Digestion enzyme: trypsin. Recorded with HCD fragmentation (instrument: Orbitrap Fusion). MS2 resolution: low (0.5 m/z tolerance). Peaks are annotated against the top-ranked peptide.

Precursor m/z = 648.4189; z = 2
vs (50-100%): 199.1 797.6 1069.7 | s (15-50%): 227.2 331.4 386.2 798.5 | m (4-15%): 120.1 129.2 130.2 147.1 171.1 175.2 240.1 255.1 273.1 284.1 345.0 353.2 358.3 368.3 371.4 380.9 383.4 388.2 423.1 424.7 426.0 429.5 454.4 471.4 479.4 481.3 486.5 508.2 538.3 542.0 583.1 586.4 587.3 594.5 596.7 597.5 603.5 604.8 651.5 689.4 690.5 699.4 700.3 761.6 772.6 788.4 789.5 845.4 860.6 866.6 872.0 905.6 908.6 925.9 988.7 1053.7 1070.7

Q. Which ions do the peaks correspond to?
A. 129.2 y1-H2O | 147.1 y1 | 199.1 a2 | 227.2 b2 | 284.1 b3 | 353.2 b4-H2O | 371.4 b4 | 454.4 y8-H2O++ | 471.4 a5 | 481.3 b5-H2O | 486.5 y4 | 583.1 y11-H2O++ | 587.3 y5 | 700.3 y6 | 797.6 y7 | 798.5 y7 13C | 905.6 b9-H2O | 908.6 y8-NH3 | 1069.7 y10 | 1070.7 y10 13C

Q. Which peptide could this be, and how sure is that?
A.
1. LLGSQPLTLLLK (firm, 99%)

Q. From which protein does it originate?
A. Heme biosynthesis protein HemY (KEC54_03980, A0AAX3WJA2), residues 113 to 124; number of other genes with the same peptide: 1.